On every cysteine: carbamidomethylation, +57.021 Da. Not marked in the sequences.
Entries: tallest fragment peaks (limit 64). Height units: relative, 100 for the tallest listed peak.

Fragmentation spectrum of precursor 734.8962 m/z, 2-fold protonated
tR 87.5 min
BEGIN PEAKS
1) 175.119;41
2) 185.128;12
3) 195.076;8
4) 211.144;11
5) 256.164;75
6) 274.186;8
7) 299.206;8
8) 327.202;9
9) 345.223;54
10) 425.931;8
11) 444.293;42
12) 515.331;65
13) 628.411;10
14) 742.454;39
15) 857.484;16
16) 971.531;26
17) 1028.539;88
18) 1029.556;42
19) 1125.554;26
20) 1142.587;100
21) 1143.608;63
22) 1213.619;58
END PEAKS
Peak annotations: 175.119 y1, 185.128 int(AL), 256.164 b3, 274.186 y2, 299.206 a4, 327.202 b4, 345.223 y3, 444.293 y4, 515.331 y5, 628.411 y6, 742.454 y7, 857.484 y8, 971.531 y9, 1028.539 y10, 1125.554 y11-NH3, 1142.587 y11, 1213.619 y12
Match: AALANGNDNLAVAVR
Confidence in the match: very strong, 99%
Alternatives: -
PTMs: none
Formula: C61H105N21O21
Theoretical neutral mass: 1467.7794 Da
Matched intensity: 84%
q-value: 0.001
Organism: Pseudomonas aeruginosa
Neutral mass: 1467.778 Da
Specificity: one end was not made by the enzyme

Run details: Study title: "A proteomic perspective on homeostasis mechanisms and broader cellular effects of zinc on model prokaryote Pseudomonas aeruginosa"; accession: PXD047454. Species of origin: Pseudomonas aeruginosa PAO1. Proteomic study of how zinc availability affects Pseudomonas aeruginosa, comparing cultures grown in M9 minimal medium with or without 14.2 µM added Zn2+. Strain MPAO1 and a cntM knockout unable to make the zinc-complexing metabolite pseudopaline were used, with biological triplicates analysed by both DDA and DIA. Sample details: material: cells; medium: M9 minimal medium; time: 16 h (mid-log phase). Enzyme used for proteolysis: trypsin. The spectra were recorded on Q Exactive.